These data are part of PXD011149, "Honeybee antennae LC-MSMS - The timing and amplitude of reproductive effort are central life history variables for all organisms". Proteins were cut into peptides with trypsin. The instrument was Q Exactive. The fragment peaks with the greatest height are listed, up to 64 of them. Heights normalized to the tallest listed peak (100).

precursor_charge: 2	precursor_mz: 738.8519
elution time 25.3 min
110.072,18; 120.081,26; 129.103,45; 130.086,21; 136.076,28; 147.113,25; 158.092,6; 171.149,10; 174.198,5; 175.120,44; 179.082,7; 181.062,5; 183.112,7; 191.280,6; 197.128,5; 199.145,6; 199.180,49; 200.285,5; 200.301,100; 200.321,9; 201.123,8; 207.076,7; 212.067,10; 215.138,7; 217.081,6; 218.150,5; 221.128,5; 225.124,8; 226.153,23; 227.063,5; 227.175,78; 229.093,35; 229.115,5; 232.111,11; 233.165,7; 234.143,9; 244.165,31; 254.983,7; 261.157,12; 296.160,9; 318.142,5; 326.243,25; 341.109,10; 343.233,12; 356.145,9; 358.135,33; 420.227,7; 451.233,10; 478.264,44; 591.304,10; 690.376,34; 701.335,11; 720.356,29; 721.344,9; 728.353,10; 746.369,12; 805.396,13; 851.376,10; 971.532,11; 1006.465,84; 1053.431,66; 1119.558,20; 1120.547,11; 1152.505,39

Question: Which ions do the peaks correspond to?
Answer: 175.120 -> y1 | 591.304 -> y5 | 690.376 -> y6 | 805.396 -> y7 | 1006.465 -> y9 | 1119.558 -> y10 | 229.093 -> b2 | 358.135 -> b3 | 158.092 -> y1-NH3 | 212.067 -> b2-NH3 | 341.109 -> b3-NH3

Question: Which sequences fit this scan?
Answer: NNEISNDVTSIDR, probability 99%

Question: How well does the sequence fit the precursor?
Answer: m/z (calc) = 738.8499; error = +2.7 ppm.